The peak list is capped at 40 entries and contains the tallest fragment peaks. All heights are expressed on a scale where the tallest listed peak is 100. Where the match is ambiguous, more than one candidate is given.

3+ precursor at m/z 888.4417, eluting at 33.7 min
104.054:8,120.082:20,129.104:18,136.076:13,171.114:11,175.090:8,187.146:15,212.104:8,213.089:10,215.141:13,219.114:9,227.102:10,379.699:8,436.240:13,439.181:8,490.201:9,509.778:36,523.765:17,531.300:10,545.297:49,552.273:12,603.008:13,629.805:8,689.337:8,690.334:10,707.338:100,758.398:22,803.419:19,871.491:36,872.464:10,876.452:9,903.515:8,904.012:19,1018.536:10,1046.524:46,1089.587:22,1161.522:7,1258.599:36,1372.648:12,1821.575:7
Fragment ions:
- 707.34: y6+
- 1046.52: y9+ +PEI
- 523.77: y9++
- 1258.60: y11+ +PD
- 629.81: y11++
- 1372.65: y12+ +N
- 758.40: b7+
- 379.70: b7++
- 871.49: b8+ +I
- 436.24: b8++
- 1018.54: b9+ +F
- 509.78: b9++
- 1089.59: b10+ +A
- 545.30: b10++
- 129.10: y1-H2O+
- 689.34: y6-H2O+
- 212.10: internal-NP
- 213.09: internal-PD
- 219.11: internal-FA
- 552.27: internal-PDPEI
- 104.05: imm M
- 120.08: imm F
- 136.08: imm Y
Call: SM[+15.9949]AKNPIIFAMANPDPEIPYNDAK
Assignment confidence: 90%
Molecular formula: C118H183N29O37S2
Monoisotopic mass: 2662.2771 Da
Bond coverage: 8 of 23
Protein: Malate dehydrogenase (C3Y92_04735, A0A4P6HIF0)
Protein positions: 274-297
Observed mass: 2662.303 Da
Residues whose order the peaks leave open: S1-I7, M11-A12, P14-D15, P16-I18, P19-K24

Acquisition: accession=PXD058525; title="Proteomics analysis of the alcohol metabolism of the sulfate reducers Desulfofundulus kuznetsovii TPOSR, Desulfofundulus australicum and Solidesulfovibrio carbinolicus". Sample details: material: cells; genotype: wild type; treatment: electron donor: methanol; dose: 20 mM; medium: sulfate basal medium with cobalt and vitamin B12; time: mid-exponential phase. Digestion was done with trypsin. MS2 spectra: HCD, acquired on Orbitrap Exploris 480.